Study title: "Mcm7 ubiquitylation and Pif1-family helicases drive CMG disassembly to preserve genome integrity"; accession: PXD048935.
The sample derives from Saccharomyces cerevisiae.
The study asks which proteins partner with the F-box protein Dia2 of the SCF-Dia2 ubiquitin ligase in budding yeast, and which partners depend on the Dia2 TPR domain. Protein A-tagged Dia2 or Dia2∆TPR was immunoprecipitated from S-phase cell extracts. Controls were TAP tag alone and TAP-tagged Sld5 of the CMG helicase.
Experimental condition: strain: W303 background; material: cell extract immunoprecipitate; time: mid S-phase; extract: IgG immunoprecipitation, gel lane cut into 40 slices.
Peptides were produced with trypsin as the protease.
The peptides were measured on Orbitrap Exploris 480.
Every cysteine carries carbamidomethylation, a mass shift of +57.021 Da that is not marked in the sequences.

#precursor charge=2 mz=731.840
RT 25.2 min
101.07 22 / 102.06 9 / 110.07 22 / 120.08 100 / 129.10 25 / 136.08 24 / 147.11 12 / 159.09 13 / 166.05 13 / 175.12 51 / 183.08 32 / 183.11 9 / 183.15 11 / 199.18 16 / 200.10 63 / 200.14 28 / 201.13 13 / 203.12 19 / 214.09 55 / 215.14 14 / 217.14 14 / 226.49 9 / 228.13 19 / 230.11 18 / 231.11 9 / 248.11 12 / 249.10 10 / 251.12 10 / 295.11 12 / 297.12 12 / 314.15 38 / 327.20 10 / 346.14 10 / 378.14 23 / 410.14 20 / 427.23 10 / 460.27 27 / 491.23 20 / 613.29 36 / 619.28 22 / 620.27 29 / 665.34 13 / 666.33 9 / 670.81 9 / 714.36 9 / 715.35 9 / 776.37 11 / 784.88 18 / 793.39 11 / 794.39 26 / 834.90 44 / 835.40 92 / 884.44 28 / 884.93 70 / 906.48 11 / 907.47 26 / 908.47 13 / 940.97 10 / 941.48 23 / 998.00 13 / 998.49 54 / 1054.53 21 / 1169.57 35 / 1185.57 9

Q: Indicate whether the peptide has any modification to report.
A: Yes. On the peptide: oxidation on M2.

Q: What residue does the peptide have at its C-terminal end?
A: Arginine, written R.

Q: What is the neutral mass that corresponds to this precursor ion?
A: 1461.665 Da. Working: subtract the proton mass 1.00728 from the m/z, then multiply by 2.

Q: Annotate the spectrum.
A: 101.07 immonium Q, 120.08 immonium F, 175.12 y1, 231.11 b2-CH4SO, 295.11 b2, 346.14 b3-CH4SO, 410.14 b3, 665.34 y5, 776.37 y6-NH3, 906.48 y7

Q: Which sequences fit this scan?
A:
- FM[+15.9949]DFLQQNFTR: 99%

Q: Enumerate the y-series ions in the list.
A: y1, y5 and y7.

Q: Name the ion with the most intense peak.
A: m/z 120.08 is immonium F: the immonium ion of phenylalanine.

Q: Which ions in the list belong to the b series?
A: b2 and b3.